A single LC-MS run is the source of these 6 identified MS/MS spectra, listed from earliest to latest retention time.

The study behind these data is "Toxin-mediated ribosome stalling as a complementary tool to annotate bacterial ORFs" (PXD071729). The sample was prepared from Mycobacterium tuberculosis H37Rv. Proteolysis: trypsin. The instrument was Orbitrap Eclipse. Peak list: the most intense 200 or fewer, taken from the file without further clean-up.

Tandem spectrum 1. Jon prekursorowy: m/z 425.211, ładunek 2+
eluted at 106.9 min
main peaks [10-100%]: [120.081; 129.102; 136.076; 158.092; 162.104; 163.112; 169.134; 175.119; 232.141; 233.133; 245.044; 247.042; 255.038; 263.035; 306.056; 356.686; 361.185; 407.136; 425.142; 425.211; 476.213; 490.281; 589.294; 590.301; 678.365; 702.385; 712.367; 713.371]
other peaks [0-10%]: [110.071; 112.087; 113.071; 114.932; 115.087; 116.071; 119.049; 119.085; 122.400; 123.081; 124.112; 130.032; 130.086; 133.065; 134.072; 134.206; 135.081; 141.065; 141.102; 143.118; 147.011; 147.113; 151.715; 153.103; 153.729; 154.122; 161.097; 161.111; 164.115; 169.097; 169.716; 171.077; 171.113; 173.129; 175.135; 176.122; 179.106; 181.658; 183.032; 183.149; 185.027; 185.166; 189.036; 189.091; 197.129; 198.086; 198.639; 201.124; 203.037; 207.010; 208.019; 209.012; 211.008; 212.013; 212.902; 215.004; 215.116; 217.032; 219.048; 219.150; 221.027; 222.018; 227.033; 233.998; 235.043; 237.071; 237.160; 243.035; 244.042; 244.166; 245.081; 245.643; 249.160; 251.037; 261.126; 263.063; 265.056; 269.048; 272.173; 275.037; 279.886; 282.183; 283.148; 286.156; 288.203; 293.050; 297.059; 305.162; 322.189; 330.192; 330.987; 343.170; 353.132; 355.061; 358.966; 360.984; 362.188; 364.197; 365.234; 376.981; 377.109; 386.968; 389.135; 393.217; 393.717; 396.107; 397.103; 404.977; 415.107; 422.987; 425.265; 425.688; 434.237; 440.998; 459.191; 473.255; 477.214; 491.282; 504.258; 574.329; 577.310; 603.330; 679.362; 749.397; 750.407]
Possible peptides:
1. M[Oxidation]LLDEGR [0.99]
Formula: C34H60N10O13S
Bonds covered: 6 of 6
From protein: NADH-quinone oxidoreductase subunit G (nuoG, P9WIV9)
Protein's organism: Mycobacterium tuberculosis
Fragment annotation:
* 112.087 = imm(R-NH3)
* 158.092 = y1-NH3
* 175.119 = y1
* 176.122 = y1 iso1
* 197.129 = b2-CH4SO
* 215.116 = y2-NH3
* 232.141 = y2
* 233.133 = a2
* 261.126 = b2
* 343.170 = y3-H2O
* 361.185 = y3
* 362.188 = y3 iso1
* 425.211 = precursor²⁺
* 459.191 = y4-NH3
* 476.213 = y4
* 477.214 = y4 iso1
* 589.294 = y5
* 590.301 = y5 iso1
* 702.385 = y6

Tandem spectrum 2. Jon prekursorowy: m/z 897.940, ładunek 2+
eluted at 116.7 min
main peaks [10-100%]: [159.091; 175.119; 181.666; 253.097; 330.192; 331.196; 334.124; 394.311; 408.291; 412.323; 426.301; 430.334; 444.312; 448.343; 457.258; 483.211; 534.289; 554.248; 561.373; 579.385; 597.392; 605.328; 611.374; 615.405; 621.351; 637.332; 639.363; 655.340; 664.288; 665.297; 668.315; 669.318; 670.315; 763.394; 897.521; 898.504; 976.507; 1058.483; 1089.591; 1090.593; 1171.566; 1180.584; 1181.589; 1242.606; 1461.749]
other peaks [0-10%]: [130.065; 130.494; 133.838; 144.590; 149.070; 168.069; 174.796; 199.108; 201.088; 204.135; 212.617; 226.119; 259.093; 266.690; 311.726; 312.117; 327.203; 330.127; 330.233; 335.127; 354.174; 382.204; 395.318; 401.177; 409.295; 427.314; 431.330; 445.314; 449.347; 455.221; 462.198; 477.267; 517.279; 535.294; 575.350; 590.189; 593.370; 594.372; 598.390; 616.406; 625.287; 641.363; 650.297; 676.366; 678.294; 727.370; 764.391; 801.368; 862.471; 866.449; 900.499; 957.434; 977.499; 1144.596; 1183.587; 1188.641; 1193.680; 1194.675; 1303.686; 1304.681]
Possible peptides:
1. WM[Oxidation]SADVINVSAAGSSVGK [0.99]
Formula: C76H123N21O27S
Bonds covered: 12 of 17
From protein: Aspartate carbamoyltransferase catalytic subunit (pyrB, P9WIT7)
Protein's organism: Mycobacterium tuberculosis
Fragment annotation:
* 159.091 = imm(W)
* 204.135 = y2
* 334.124 = b2
* 335.127 = b2 iso1
* 382.204 = y9²⁺
* 477.267 = y5
* 534.289 = y6
* 535.294 = y6 iso1
* 605.328 = y7
* 676.366 = y8
* 763.394 = y9
* 764.391 = y9 iso1
* 801.368 = b7-H2O
* 862.471 = y10
* 976.507 = y11
* 1089.591 = y12
* 1090.593 = y12 iso1
* 1188.641 = y13
* 1303.686 = y14
* 1304.681 = y14 iso1
* 1461.749 = y16

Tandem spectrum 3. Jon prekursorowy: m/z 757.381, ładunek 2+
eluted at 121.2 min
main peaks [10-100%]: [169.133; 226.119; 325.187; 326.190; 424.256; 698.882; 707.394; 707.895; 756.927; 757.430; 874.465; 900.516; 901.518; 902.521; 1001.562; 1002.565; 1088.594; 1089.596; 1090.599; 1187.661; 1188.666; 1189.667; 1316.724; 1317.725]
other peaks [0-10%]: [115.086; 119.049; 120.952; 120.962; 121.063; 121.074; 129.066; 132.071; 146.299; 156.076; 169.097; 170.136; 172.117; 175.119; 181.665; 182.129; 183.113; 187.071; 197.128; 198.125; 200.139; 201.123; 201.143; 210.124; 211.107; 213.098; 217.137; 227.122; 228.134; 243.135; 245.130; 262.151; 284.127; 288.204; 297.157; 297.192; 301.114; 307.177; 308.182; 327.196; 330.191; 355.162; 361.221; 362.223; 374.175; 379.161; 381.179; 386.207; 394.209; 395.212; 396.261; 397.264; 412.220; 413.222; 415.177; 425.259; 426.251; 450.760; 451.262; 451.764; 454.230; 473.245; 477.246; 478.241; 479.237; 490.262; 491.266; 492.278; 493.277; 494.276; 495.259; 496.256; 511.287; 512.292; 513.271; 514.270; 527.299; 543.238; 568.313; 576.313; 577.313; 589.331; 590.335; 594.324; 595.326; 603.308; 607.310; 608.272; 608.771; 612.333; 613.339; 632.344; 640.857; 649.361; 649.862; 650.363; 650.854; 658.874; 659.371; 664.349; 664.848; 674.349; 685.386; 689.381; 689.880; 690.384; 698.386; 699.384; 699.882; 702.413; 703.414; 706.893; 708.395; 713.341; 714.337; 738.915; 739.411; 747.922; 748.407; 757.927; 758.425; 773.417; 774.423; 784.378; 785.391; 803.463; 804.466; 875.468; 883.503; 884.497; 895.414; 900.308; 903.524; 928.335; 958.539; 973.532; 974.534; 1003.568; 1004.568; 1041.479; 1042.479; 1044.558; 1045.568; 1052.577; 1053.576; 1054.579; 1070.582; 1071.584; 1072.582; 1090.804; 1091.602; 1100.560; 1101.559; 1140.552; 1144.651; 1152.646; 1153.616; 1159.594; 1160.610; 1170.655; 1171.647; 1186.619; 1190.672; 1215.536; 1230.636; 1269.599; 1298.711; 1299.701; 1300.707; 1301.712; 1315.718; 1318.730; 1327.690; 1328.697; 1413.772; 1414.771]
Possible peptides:
1. GEPADAVTVAAELDR [0.90]
Formula: C63H104N18O25
Bonds covered: 10 of 14
From protein: Replicative DNA helicase DnaB (dnaB, P9WMR3)
Protein's organism: Mycobacterium tuberculosis
Fragment annotation:
* 175.119 = y1
* 187.071 = b2
* 284.127 = b3
* 355.162 = b4
* 386.207 = y3-NH3
* 603.308 = y5
* 607.310 = y12-NH3²⁺
* 664.349 = y13²⁺
* 664.848 = y13²⁺ iso1
* 674.349 = y6
* 773.417 = y7
* 774.423 = y7 iso1
* 874.465 = y8
* 875.468 = y8 iso1
* 973.532 = y9
* 974.534 = y9 iso1
* 1044.558 = y10
* 1045.568 = y10 iso1
* 1159.594 = y11
* 1230.636 = y12
* 1327.690 = y13
* 1328.697 = y13 iso1
Probable co-eluting peptide: VPQVSTPTLVEVSR (2+, m/z 756.43): b2 197.128, y2 262.151, b3 325.187, y3 361.221, b4 424.256, y4 490.262, b5 511.287, y5 589.331, b6 612.333, y6 702.413, y7 803.463, y8 900.516, y9 1001.562, y10 1088.594, y11 1187.661, y12 1315.718

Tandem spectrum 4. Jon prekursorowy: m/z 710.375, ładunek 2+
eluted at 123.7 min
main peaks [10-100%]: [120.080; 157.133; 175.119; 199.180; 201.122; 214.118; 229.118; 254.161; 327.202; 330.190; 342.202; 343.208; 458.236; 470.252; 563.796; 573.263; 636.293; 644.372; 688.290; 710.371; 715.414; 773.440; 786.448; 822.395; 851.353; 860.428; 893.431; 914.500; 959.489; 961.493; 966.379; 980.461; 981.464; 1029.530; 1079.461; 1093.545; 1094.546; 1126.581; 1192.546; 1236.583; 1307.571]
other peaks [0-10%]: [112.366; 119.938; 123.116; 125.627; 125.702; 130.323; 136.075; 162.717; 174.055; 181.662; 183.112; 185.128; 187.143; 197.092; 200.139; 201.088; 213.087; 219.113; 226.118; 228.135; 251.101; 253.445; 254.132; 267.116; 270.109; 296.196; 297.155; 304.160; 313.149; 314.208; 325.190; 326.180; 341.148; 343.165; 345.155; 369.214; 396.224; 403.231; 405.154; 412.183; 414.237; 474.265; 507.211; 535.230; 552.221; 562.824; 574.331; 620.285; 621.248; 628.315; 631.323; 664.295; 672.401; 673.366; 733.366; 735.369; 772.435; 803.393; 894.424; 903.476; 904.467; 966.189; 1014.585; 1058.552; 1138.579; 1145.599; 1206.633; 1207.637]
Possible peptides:
1. VNILSASVTTSGDR [0.99]
Formula: C58H102N18O23
Bonds covered: 8 of 13
From protein: Bifunctional (p)ppGpp synthase/hydrolase RelA (relA, P9WHG9)
Protein's organism: Mycobacterium tuberculosis
Fragment annotation:
* 175.119 = y1
* 197.092 = b2-NH3
* 214.118 = b2
* 327.202 = b3
* 636.293 = y6
* 710.371 = precursor²⁺
* 735.369 = y7
* 822.395 = y8
* 893.431 = y9
* 980.461 = y10
* 981.464 = y10 iso1
* 1093.545 = y11
* 1094.546 = y11 iso1
* 1206.633 = y12
* 1207.637 = y12 iso1
Probable co-eluting peptide: IDIIDYDDDPAR (2+, m/z 710.83): b2 229.118, b3 342.202, y3 343.208, y4 458.236, y5 573.263, y6 688.290, y7 851.353, y8 966.379, y9 1079.461, y10 1192.546, y11 1307.571

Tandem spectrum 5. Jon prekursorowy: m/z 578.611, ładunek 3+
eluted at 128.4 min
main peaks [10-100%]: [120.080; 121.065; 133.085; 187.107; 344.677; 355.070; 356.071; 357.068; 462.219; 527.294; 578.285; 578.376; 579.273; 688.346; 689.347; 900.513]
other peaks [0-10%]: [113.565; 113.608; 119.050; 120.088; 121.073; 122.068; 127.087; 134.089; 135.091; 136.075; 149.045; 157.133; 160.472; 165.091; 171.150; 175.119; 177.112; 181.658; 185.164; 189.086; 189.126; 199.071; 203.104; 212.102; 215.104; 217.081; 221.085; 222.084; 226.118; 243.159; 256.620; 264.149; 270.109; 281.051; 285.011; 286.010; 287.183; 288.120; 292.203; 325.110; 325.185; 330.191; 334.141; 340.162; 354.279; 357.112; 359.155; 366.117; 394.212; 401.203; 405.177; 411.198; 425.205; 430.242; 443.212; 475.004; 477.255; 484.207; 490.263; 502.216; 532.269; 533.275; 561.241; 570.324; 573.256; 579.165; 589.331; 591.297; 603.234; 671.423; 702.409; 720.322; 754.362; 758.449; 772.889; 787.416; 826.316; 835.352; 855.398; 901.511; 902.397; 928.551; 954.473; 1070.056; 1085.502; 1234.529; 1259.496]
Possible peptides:
1. DTALVFGQMDEPPGTR [0.90]
Formula: C74H116N20O26S
Bonds covered: 7 of 15
From protein: ATP synthase subunit beta (atpD, P9WPU5)
Protein's organism: Mycobacterium tuberculosis
Fragment annotation:
* 120.080 = imm(F)
* 175.119 = y1
* 189.086 = a2
* 199.071 = b2-H2O
* 217.081 = b2
* 264.149 = y5²⁺
* 270.109 = b3-H2O
* 288.120 = b3
* 401.203 = b4
* 430.242 = y4
* 527.294 = y5
* 902.397 = y8
Probable co-eluting peptide: DVSEAAFDLVPNQAMK (3+, m/z 578.95): b2 215.104, b5 502.216, y6 688.346, b7 720.322, y7 787.416

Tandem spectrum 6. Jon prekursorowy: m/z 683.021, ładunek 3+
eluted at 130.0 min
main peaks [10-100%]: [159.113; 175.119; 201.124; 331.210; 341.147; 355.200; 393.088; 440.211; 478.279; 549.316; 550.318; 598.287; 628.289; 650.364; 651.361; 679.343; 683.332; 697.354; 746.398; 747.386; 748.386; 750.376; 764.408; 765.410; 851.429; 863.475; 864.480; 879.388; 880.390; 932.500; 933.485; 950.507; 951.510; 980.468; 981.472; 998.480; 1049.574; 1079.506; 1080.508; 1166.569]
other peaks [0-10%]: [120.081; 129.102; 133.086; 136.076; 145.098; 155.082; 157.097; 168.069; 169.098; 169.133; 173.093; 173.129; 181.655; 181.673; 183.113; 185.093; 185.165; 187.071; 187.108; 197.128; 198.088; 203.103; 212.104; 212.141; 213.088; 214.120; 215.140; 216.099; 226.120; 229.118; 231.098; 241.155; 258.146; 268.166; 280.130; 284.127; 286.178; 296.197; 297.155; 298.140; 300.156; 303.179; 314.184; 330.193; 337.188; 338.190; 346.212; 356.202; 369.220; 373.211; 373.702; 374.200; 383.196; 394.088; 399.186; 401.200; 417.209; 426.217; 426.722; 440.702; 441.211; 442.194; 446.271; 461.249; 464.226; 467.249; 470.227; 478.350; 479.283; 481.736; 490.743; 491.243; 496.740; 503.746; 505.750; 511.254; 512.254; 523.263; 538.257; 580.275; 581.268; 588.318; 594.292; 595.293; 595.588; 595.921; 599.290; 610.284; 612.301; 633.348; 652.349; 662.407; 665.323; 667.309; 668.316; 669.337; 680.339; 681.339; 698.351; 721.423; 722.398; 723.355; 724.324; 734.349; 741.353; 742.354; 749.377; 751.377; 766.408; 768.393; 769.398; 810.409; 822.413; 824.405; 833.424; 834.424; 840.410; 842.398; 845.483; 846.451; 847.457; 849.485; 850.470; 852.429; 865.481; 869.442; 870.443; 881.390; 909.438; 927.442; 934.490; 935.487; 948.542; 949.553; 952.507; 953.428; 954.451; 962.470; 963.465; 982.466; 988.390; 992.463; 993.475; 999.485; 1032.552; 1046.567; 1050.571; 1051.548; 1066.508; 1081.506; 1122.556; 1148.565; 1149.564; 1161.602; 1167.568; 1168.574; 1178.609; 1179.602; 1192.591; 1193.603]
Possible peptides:
1. VGTPNEVATEVSVNTAFGVR [0.99]
Formula: C88H143N25O31
Bonds covered: 16 of 19
From protein: 3-isopropylmalate dehydrogenase (leuB, P9WKK9)
Protein's organism: Mycobacterium tuberculosis
Fragment annotation:
* 120.081 = imm(F)
* 129.102 = a2
* 145.098 = int(AT-CO)
* 155.082 = int(AT-H2O)
* 157.097 = b2
* 159.113 = int(VS-CO)
* 169.098 = int(VS-H2O)
* 173.093 = int(AT)
* 175.119 = y1
* 187.108 = int(VS)
* 198.088 = int(NT-H2O)
* 201.124 = int(EV-CO)
* 203.103 = int(TE-CO)
* 212.104 = int(PN)
* 213.088 = int(TE-H2O)
* 214.120 = int(VN)
* 216.099 = int(NT)
* 229.118 = int(EV)
* 231.098 = int(TE)
* 258.146 = b3
* 268.166 = int(VSV-H2O)
* 286.178 = int(VSV)
* 300.156 = int(EVA)
* 314.184 = y3-NH3
* 331.210 = y3
* 337.188 = b4-H2O
* 341.147 = int(PNE)
* 355.200 = b4
* 356.202 = b4 iso1
* 373.702 = y7-H2O²⁺
* 374.200 = y7-H2O²⁺ iso1
* 442.194 = int(TPNE)
* 461.249 = y4-NH3
* 467.249 = y9-NH3²⁺
* 478.279 = y4
* 479.283 = y4 iso1
* 511.254 = int(PNEVA)
* 512.254 = int(PNEVA) iso1
* 549.316 = y5
* 550.318 = y5 iso1
* 580.275 = b6-H2O
* 598.287 = b6
* 599.290 = b6 iso1
* 612.301 = int(PNEVAT)
* 650.364 = y6
* 679.343 = b7-H2O
* 697.354 = b7
* 698.351 = b7 iso1
* 746.398 = y7-H2O
* 747.386 = y7-NH3
* 748.386 = y7-NH3 iso1
* 750.376 = b8-H2O
* 751.377 = b8-H2O iso1
* 764.408 = y7
* 765.410 = y7 iso1
* 766.408 = y7 iso2
* 768.393 = b8
* 769.398 = b8 iso1
* 846.451 = y8-NH3
* 847.457 = y8-NH3 iso1
* 851.429 = b9-H2O
* 852.429 = b9-H2O iso1
* 863.475 = y8
* 864.480 = y8 iso1
* 865.481 = y8 iso2
* 869.442 = b9
* 870.443 = b9 iso1
* 932.500 = y9-H2O
* 933.485 = y9-NH3
* 934.490 = y9-NH3 iso1
* 935.487 = y9-NH3 iso2
* 950.507 = y9
* 951.510 = y9 iso1
* 952.507 = y9 iso2
* 980.468 = b10-H2O
* 981.472 = b10-H2O iso1
* 998.480 = b10
* 999.485 = b10 iso1
* 1032.552 = y10-NH3
* 1049.574 = y10
* 1050.571 = y10 iso1
* 1161.602 = y11-NH3
* 1166.569 = b12-H2O
* 1167.568 = b12-H2O iso1
* 1168.574 = b12-H2O iso2
* 1178.609 = y11
* 1179.602 = y11 iso1